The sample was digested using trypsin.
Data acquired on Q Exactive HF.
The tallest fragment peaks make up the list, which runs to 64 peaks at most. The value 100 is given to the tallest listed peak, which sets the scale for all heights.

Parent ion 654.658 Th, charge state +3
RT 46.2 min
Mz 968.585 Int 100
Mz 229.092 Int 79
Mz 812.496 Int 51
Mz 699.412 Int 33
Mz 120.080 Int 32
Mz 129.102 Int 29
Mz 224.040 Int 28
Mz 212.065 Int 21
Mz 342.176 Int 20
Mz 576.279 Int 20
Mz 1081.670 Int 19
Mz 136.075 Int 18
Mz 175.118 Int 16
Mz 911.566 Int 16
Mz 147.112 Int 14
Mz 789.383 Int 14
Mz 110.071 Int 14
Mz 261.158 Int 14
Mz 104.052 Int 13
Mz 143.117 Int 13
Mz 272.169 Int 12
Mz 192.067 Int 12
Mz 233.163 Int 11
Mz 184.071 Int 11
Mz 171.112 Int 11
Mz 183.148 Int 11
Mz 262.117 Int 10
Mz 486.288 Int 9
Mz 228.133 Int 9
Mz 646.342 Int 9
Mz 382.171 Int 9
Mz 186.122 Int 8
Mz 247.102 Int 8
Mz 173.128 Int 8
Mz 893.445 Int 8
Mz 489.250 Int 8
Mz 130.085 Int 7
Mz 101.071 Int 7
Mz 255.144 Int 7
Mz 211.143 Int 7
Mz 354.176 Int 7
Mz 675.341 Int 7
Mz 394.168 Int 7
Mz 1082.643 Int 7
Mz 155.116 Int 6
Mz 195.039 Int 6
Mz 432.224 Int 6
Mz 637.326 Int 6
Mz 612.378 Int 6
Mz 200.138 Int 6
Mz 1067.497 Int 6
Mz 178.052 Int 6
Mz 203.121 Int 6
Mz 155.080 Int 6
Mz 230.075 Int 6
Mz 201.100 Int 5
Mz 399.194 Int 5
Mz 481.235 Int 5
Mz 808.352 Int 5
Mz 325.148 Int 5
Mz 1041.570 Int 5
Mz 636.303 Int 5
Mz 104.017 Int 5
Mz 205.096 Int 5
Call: GITNLNNMAMINVSGPGMK
Conf.: probable, 90%
Other contenders: -
Bond coverage: 7 of 18
Peaks accounted for: 129.10 (y1-H2O) | 576.28 (y6) | 147.11 (y1) | 789.38 (y8) | 104.05 (immonium M) | 143.12 (a2) | 171.11 (b2) | 489.25 (y5) | 130.09 (y1-NH3) | 675.34 (y7) | 432.22 (y4)
Looks chimeric with: NNIGVISLNLPR, 2+, precursor 655.38. Ions: 175.12 (y1) | 229.09 (b2) | 272.17 (y2) | 342.18 (b3) | 399.19 (b4) | 612.38 (y5) | 699.41 (y6) | 812.50 (y7) | 911.57 (y8) | 968.59 (y9) | 1081.67 (y10)